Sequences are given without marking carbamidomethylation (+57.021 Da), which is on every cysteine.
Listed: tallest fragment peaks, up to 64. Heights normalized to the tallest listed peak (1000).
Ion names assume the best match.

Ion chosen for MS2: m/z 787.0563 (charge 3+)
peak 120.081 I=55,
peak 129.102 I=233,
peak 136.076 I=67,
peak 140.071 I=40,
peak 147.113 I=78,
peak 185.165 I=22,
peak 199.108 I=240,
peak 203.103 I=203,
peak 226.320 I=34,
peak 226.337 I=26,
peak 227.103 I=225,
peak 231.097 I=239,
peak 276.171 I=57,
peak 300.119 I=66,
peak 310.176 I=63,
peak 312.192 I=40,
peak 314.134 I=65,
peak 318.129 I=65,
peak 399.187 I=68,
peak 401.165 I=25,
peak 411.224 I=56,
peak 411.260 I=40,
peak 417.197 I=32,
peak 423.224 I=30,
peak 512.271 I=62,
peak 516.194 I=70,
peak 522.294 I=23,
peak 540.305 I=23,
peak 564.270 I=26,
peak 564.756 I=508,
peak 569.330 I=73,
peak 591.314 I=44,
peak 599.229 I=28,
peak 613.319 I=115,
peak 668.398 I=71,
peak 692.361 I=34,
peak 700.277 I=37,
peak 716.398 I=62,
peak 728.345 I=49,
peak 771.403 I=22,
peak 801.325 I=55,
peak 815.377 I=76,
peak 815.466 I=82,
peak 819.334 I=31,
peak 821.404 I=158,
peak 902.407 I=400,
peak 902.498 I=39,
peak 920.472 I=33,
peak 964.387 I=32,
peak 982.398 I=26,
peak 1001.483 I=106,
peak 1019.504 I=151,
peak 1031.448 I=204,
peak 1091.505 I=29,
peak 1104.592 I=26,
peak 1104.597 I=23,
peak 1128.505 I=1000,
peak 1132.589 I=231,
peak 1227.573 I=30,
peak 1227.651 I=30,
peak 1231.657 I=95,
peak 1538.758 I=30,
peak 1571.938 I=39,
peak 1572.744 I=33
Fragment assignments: 120.081 [immonium F]; 129.102 [y1-H2O]; 136.076 [immonium Y]; 147.113 [y1]; 199.108 [int(PT)]; 203.103 [a2]; 227.103 [int(EP)]; 231.097 [b2]; 276.171 [int(FK)]; 300.119 [b3-H2O]; 310.176 [y2]; 312.192 [int(PTL)]; 314.134 [int(PES)]; 318.129 [b3]; 399.187 [b4-H2O]; 401.165 [int(PESS)]; 411.224 [y3]; 411.260 [int(PTLV)]; 417.197 [b4]; 512.271 [y4]; 516.194 [int(PESSD)]; 564.270 [b5]; 564.756 [y10++]; 613.319 [y5]; 692.361 [b6]; 728.345 [y6]; 815.377 [y7]; 821.404 [b7]; 902.407 [y8]; 1019.504 [b9]; 1031.448 [y9]; 1104.592 [a10]; 1128.505 [y10]; 1132.589 [b10]; 1227.573 [y11]; 1231.657 [b11]; 1538.758 [y14]
Matches:
- TESVFKEPTLVPESSDTTTYK (prob. 0.99)
PTMs: none
Chemical formula: C104H163N23O39
Monoisotopic mass: 2358.1479 Da
Share of listed intensity explained: 83%
Bonds covered: 18 of 20
Neutral mass: 2358.147 Da

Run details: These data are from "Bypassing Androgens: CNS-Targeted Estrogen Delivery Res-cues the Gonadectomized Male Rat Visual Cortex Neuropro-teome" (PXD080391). Material from Rattus norvegicus was analysed. Recorded for this sample: strain: Brown Norway; material: visual cortex. Enzyme: trypsin. Instrument | Orbitrap Exploris 480.